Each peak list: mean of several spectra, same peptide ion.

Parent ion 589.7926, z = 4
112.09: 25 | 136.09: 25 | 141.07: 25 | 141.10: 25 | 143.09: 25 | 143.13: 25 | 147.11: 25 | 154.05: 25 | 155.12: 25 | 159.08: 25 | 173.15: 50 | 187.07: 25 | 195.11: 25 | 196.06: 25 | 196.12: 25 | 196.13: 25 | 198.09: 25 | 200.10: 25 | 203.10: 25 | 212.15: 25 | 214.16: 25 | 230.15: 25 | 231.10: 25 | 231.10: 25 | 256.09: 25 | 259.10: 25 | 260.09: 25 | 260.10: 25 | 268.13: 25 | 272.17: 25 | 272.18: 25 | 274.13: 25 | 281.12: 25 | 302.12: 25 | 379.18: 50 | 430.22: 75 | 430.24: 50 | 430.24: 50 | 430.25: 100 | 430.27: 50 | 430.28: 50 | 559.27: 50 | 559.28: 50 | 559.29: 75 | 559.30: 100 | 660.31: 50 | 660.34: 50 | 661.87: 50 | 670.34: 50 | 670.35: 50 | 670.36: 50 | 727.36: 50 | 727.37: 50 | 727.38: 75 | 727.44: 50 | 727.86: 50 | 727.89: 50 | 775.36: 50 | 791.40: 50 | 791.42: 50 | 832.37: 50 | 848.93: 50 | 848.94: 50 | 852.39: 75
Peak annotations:
b2: 187.07
y2: 272.17
y7-H2O++: 379.18
y4: 430.24
y5: 559.29
y6: 660.34
b12++: 670.35
b13++: 727.37
b13++ 13C: 727.86
y7: 775.36
b15++: 791.40
y8: 832.37
b16++: 848.93
ID: GERVLEERLAADNAGDTEASPR - 90%
Molecular formula: C95H158N32O38
Calculated monoisotopic mass: 2355.1415 Da
Share of listed intensity explained: 24%
Bond coverage: 9 of 21
Order not shown by the fragments: G1-E2, R3-D12, A19-S20, P21-R22

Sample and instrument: This sample is of Zea mays origin. The method of fragmentation was CID.